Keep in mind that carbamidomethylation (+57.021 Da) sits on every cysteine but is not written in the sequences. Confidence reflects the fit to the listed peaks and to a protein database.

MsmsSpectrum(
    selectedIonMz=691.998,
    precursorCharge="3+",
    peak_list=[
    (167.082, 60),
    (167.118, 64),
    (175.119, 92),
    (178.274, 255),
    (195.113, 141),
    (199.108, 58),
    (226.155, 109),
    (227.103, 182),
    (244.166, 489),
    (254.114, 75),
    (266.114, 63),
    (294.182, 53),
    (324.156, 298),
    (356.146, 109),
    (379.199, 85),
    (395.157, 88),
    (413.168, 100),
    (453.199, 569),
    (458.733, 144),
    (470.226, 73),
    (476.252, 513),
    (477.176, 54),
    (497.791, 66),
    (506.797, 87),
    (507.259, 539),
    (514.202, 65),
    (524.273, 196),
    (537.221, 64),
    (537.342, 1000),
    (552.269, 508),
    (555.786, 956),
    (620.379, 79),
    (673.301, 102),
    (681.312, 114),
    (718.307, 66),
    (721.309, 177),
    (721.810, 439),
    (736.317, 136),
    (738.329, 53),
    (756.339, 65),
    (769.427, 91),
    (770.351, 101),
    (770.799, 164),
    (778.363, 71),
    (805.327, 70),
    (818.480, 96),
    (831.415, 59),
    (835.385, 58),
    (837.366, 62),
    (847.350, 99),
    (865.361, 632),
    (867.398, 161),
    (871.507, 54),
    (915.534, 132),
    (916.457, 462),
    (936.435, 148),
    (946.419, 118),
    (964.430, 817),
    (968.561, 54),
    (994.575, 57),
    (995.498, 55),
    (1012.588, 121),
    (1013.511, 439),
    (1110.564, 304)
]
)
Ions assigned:
* 244.17 = y2
* 537.34 = y5
* 916.46 = y8
* 458.73 = y8++
* 1013.51 = y9
* 507.26 = y9++
* 1110.56 = y10
* 555.79 = y10++
* 831.42 = y15++
* 413.17 = b4
* 736.32 = b7
* 865.36 = b8
* 964.43 = b9
* 226.16 = y2-H2O
* 620.38 = y6-H3PO4
* 818.48 = y8-H3PO4
* 915.53 = y9-H3PO4
* 995.50 = y9-H2O
* 1012.59 = y10-H3PO4
* 506.80 = y10-H3PO4++
* 266.11 = b3-H2O
* 395.16 = b4-H2O
* 718.31 = b7-H2O
* 847.35 = b8-H2O
* 946.42 = b9-H2O
* 837.37 = a8
* 936.44 = a9
* 167.12 = int PP-CO
* 195.11 = int PP
* 199.11 = int PT
* 227.10 = int PE
* 294.18 = int VPP
* 324.16 = int PEP
* 356.15 = int PEE
* 453.20 = int EPPE
* 477.18 = int PPTT(ph)
* 552.27 = int PPEEV
* 673.30 = int PTT(ph)PPV
Rank 1: EGPEPPEEVPPPTT(ph)PPVPK (confidence 0.95); alternatively EGPEPPEEVPPPT(ph)TPPVPK (confidence 0.05)
Modified residues: phosphorylation on T14
Chemical formula: C91H141N20O33P
Bond coverage: 8 of 18
Precursor neutral mass: 2072.972 Da
Residues whose order the peaks leave open: E1-E4, P5-E7, P12-T14, P15-V17, P18-K19

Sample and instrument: The study covers Saccharomyces cerevisiae and Homo sapiens. Acquisition instrument: Orbitrap Fusion Lumos.